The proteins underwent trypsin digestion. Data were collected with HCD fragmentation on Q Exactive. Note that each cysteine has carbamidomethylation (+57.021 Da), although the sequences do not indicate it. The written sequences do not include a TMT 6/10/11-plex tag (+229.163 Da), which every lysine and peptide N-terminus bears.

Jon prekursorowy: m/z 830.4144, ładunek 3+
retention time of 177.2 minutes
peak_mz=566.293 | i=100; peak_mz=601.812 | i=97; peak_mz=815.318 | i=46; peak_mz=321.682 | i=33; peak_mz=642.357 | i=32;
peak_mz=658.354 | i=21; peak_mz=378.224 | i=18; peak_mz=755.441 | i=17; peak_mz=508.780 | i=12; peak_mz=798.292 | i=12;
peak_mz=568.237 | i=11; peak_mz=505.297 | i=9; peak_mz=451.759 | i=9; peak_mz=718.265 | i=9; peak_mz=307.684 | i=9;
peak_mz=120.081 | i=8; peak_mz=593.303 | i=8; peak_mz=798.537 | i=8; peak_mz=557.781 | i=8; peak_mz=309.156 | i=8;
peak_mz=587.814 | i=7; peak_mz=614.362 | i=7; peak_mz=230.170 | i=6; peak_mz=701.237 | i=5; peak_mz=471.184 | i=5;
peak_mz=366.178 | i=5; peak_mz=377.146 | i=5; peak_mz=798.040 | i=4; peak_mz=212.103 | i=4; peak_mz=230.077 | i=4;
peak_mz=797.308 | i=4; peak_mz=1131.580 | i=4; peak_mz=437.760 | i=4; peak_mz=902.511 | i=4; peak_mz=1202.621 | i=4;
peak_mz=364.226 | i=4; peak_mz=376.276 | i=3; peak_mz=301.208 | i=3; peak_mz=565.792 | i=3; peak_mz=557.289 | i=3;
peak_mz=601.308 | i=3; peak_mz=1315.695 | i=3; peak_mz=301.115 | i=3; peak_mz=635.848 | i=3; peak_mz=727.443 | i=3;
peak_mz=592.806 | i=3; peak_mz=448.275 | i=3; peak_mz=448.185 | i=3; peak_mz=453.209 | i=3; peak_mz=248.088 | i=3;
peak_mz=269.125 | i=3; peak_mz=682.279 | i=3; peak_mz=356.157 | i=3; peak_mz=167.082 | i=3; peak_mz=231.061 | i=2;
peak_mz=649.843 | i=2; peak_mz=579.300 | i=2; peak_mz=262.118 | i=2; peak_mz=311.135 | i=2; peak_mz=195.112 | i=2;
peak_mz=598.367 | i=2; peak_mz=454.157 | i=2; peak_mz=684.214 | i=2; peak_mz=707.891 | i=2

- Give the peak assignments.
  248.088 = y2; 718.265 = y7; 815.318 = y8; 301.208 = b1; 448.275 = b2; 505.297 = b3; 642.357 = b4; 321.682 = b4²⁺; 755.441 = b5; 378.224 = b5²⁺; 902.511 = b6; 451.759 = b6²⁺; 508.780 = b7²⁺; 1131.580 = b8; 566.293 = b8²⁺; 1202.621 = b9; 601.812 = b9²⁺; 1315.695 = b10; 658.354 = b10²⁺; 707.891 = b11²⁺; 230.077 = y2-H2O; 231.061 = y2-NH3; 701.237 = y7-NH3; 797.308 = y8-H2O; 798.292 = y8-NH3; 557.289 = b8-H2O²⁺; 557.781 = b8-NH3²⁺; 592.806 = b9-H2O²⁺; 593.303 = b9-NH3²⁺; 649.843 = b10-NH3²⁺; 614.362 = a4; 727.443 = a5; 195.112 = internal PP; 212.103 = internal PN; 262.118 = internal FN; 269.125 = internal PNG; 301.115 = internal NDA; 309.156 = internal PPN; 356.157 = internal PNGS; 366.178 = internal PPNG; 377.146 = internal FND; 448.185 = internal FNDA; 453.209 = internal PPNGS; 471.184 = internal PNGSD; 568.237 = internal PPNGSD; 120.081 = immonium F; 230.170 = tag ion

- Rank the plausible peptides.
  #1 AFGHIFNDALVFLPPNGSDND - very strong

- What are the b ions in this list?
  b1, b2, b3, b4, b5, b6, b7, b8, b9, b10 and b11.

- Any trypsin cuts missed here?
  Missed sites: 0.

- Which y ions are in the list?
  y2, y7 and y8.